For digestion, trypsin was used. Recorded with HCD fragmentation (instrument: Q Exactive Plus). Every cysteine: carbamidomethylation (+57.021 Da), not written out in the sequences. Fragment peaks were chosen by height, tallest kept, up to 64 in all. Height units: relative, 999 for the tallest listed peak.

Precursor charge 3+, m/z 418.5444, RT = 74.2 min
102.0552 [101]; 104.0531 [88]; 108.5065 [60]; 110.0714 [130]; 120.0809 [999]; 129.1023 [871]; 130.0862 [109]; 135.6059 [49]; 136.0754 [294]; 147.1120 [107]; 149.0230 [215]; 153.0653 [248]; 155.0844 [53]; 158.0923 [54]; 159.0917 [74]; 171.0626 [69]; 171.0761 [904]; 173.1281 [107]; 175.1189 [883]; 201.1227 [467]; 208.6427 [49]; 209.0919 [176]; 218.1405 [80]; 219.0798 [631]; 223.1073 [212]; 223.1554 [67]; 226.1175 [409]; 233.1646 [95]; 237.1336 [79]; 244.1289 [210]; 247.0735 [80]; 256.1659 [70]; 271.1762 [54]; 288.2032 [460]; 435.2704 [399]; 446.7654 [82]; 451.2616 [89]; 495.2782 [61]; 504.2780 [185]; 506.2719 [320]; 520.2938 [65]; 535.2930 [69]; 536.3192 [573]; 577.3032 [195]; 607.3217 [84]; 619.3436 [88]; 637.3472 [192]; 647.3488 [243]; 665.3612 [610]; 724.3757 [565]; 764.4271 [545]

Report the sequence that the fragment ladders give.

Precursor m/z 418.5444, charge 3+, neutral mass 1252.611 Da.

y series, C-terminal end first, starting from the mass of water plus a proton (19.018):
y1 175.1189: +156.1011 = R
y2 288.2032: +113.0843 = L/I
y3 435.2704: +147.0672 = F
y4 536.3192: +101.0488 = T
y5 665.3612: +129.0420 = E
y6 764.4271: +99.0659 = V
End of the y ladder to MH+: 489.19 = an unresolved gap

Putting the steps together: <gap 489.19>VETFLR. This is not a full sequence. Each L may be isoleucine.

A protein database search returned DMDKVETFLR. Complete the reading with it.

DMDK accounts for the 489.19 gap (calc. 489.189).
The peptide's calculated mass is 1252.612 Da.

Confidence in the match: 99%
Peak assignments: 175.1189: y1 | 288.2032: y2 | 435.2704: y3 | 218.1405: y3^2 | 536.3192: y4 | 665.3612: y5 | 764.4271: y6 | 446.7654: y7^2 | 504.2780: y8^2 | 247.0735: b2 | 158.0923: y1-NH3 | 271.1762: y2-NH3 | 647.3488: y5-H2O | 495.2782: y8-H2O^2 | 219.0798: a2 | 244.1289: int. DK | 102.0552: immonium E | 104.0531: immonium M | 120.0809: immonium F